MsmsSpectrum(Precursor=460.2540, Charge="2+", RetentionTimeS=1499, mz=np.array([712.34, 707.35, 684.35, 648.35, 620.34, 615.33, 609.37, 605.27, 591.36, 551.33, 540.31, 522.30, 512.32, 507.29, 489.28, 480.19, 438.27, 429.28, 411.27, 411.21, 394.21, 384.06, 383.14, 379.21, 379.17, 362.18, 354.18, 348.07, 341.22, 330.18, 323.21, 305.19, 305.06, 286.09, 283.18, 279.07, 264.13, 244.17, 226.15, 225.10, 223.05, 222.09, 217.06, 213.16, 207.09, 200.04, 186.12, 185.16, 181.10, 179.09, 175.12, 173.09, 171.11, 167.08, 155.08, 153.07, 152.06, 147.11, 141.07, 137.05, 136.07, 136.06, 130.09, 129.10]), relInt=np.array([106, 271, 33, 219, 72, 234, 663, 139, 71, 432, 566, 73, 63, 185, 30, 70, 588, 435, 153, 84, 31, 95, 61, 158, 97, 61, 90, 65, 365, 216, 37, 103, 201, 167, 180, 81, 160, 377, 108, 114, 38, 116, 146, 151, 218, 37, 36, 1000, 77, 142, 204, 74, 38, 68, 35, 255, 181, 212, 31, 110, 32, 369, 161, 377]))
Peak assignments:
- 147.11: y1
- 244.17: y2
- 429.28: y4
- 707.35: y6
- 354.18: y6(2+)
- 213.16: b2
- 129.10: y1-18
- 130.09: y1-17
- 226.15: y2-18
- 283.18: y3-18
- 411.27: y4-18
- 512.32: y5-98
- 609.37: y6-98
- 305.19: y6-98(2+)
- 185.16: a2
Peptide matches:
- VIPT[+79.9663]KGPK	favoured
- VIPT[+79.9663]PGKK	outside chance

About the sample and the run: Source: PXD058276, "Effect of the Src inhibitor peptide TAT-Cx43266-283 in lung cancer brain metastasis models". The origin of the sample is Mus musculus. Sample conditions: extract: phosphopeptides (titanium dioxide enrichment). Proteolysis was carried out with trypsin. MS/MS acquired on Q Exactive.